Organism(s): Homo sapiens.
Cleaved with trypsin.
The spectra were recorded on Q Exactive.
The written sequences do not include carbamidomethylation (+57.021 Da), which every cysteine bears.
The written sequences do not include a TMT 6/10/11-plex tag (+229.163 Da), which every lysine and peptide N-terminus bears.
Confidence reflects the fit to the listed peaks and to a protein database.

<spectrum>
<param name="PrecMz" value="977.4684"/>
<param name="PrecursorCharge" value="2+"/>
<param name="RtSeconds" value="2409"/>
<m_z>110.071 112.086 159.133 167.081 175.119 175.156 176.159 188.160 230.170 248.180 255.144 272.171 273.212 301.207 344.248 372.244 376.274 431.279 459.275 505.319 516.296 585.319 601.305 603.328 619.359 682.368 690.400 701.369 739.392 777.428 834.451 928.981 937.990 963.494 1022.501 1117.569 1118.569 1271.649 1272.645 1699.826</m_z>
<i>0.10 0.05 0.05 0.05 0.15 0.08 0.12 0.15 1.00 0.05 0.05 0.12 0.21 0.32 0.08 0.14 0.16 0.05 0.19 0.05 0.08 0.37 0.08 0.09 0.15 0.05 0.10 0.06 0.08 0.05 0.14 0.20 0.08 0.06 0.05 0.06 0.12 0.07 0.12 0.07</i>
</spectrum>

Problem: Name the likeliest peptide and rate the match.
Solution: AASGS(ph)PGPGEGSAGGEK
How sure: 99%

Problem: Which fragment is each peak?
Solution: y1+ 376.27; y2+ 505.32; y4+ 619.36; y5+ 690.40; y6+ 777.43; y7+ 834.45; y8+ 963.49; y10+ 1117.57; y12+ 1271.65; b1+ 301.21; b2+ 372.24; b3+ 459.28; b4+ 516.30; b5-H3PO4+ 585.32; b6-H3PO4+ 682.37; b7-H3PO4+ 739.39; b10-H3PO4+ 1022.50; a1+ 273.21; a2+ 344.25; a3+ 431.28; intact tag 230.17